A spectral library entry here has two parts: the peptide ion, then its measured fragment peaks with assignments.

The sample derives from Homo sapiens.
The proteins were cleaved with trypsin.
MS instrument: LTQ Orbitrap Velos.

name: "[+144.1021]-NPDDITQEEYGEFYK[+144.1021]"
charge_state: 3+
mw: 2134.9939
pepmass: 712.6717
peaks:
  102.05: 1453  # immonium E
  110.07: 2473
  120.08: 2634  # immonium F
  136.08: 7881  # immonium Y
  145.11: 2090
  163.12: 5127
  175.12: 608
  183.15: 546
  187.07: 1100  # internal GE
  202.13: 599
  212.10: 988  # internal TQ-H2O
  213.09: 566  # internal PD
  221.09: 741  # internal YG
  226.12: 1014
  228.18: 634
  230.11: 1699  # internal TQ
  241.08: 1632  # internal EE-H2O
  258.11: 818  # internal QE
  259.09: 682  # internal EE
  259.15: 1443  # b1
  291.22: 5205  # y1
  327.67: 1476
  377.20: 1179
  388.27: 1149
  392.20: 826
  400.70: 1100
  413.71: 869
  420.24: 1604
  425.73: 1682
  454.28: 6475  # y2
  471.23: 1847  # b3
  474.26: 585
  477.80: 918
  491.33: 660
  492.22: 584
  494.77: 1235
  502.31: 768
  510.23: 677
  511.25: 645
  513.32: 1278
  529.25: 901
  539.31: 1008
  548.84: 781
  549.34: 867
  567.31: 2189
  574.33: 1052
  586.26: 10000  # b4
  601.35: 5435  # y3
  609.30: 764
  614.44: 1542
  654.33: 807
  657.32: 1958
  666.38: 839
  689.36: 1166
  689.90: 704
  699.34: 6045  # b5
  730.39: 1469  # y4
  782.38: 2654  # b6-H2O
  787.41: 5518  # y5
  800.40: 1538  # b6
  809.41: 641
  928.45: 578  # b7
  950.48: 1155  # y6
  1186.53: 660  # b9
Reliability: 0.99

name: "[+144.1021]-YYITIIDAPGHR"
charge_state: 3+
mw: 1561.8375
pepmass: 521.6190
peaks:
  110.07: 4736  # immonium H
  120.08: 2898
  136.08: 1158  # immonium Y
  145.11: 2573
  145.12: 656
  149.02: 2185
  149.04: 908
  158.09: 444  # y1-NH3
  163.12: 3506
  167.03: 753
  167.06: 457
  169.13: 544
  175.12: 3040  # y1
  183.15: 492
  201.12: 480  # internal ID-CO
  228.18: 792
  229.12: 1110  # internal ID
  233.63: 2311  # y4(2+)
  266.67: 757
  272.17: 512
  279.16: 1650
  280.18: 654  # a1
  281.05: 821
  283.05: 859
  291.21: 4534
  292.14: 462  # internal PGH
  299.06: 1273
  301.06: 1053
  301.20: 574
  308.17: 1194  # b1
  346.97: 568
  348.24: 454
  362.25: 504
  369.20: 1434  # y3
  372.24: 1279
  388.27: 836
  402.24: 462
  404.30: 1625
  405.26: 852
  406.22: 470
  417.03: 727
  420.26: 866
  429.26: 772
  436.28: 624
  449.22: 993  # y4-NH3
  466.25: 6304  # y4
  471.23: 3196  # b2
  471.81: 461
  506.63: 1353
  517.31: 550
  519.27: 614
  537.29: 6069  # y5
  542.35: 449
  556.33: 767  # a3
  584.32: 3396  # b3
  641.34: 966
  652.32: 5249  # y6
  665.35: 478
  667.36: 10000  # b4-H2O
  685.37: 2365  # b4
  687.40: 902
  759.45: 803
  765.40: 1337  # y7
  780.44: 1317  # b5-H2O
Reliability: 0.99

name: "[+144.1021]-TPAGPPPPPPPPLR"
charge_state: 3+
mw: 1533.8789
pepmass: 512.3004
peaks:
  110.07: 1277
  120.08: 388
  126.06: 263
  136.08: 322
  145.11: 806
  145.12: 215
  156.08: 146
  159.09: 135
  163.12: 1688
  167.12: 123  # internal PP-CO
  175.12: 553  # y1
  195.11: 271  # internal PP
  195.16: 150
  202.13: 141
  209.16: 126
  218.16: 137  # a1
  228.18: 318
  246.16: 368  # b1
  284.66: 160
  291.21: 390
  297.70: 235
  333.19: 246
  338.71: 183  # y6(2+)
  349.22: 221
  383.75: 129
  387.24: 301  # y7(2+)
  388.27: 528
  397.74: 201
  402.25: 211
  404.30: 139
  414.25: 256  # b3
  420.26: 191
  422.28: 279
  432.26: 939
  435.77: 143  # y8(2+)
  438.28: 194
  444.25: 208
  465.28: 293  # y4-NH3
  469.27: 256
  470.27: 285
  471.27: 10000  # b4
  482.31: 522  # y4
  495.76: 530
  519.33: 257
  520.31: 165
  524.96: 143
  562.34: 396  # y5-NH3
  568.32: 582  # b5
  575.84: 184
  579.36: 1484  # y5
  591.34: 136
  605.32: 145
  605.57: 173
  616.38: 209
  634.80: 240
  641.42: 285
  647.89: 199
  659.39: 318  # y6-NH3
  676.41: 2402  # y6
  701.39: 124
  738.48: 219
  762.41: 151
  773.47: 1957  # y7
  870.52: 523  # y8
Reliability: 0.99

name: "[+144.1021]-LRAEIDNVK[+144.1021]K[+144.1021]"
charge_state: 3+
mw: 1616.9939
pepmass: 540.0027
peaks:
  110.07: 4630
  136.08: 696
  145.11: 2146  # intact tag
  163.12: 4318
  175.12: 5337
  282.21: 767  # y2(2+)
  291.21: 5017  # y1
  331.74: 1359  # y3(2+)
  346.24: 1714
  380.25: 1100  # y4-NH3(2+)
  385.26: 2231
  387.76: 1617
  388.76: 10000  # y4(2+)
  409.78: 658
  417.31: 983
  421.75: 1404  # b6(2+)
  444.45: 1128
  445.75: 3605
  451.79: 918
  465.31: 810
  478.77: 889  # b7(2+)
  491.33: 646
  499.63: 1845
  502.82: 1077  # y6(2+)
  505.81: 1149
  508.83: 1537
  519.99: 661
  526.00: 1090
  530.34: 2240
  533.56: 2627
  533.66: 1112
  533.81: 2126
  534.00: 2275  # precursor-H2O(3+)
  534.33: 8177  # precursor-NH3(3+)
  537.81: 856
  538.07: 5052
  538.31: 4243
  547.30: 3359
  563.41: 1814  # y2
  566.36: 775
  582.32: 1812
  601.88: 940
  602.86: 1144  # y8(2+)
  614.38: 827  # b4
  618.36: 1303
  632.42: 1575
  648.34: 715
  660.38: 3122
  662.71: 715
  663.05: 1224
  664.40: 1104  # b9(2+)
  668.72: 732
  669.05: 2345
  672.40: 726  # y9-NH3(2+)
  673.41: 1916
  728.95: 1552
  736.45: 914
  736.96: 1053
  737.45: 9431
  774.52: 657
  825.46: 705  # b6-NH3
  842.49: 6144  # b6
  902.57: 789
  932.58: 5696
Reliability: 0.99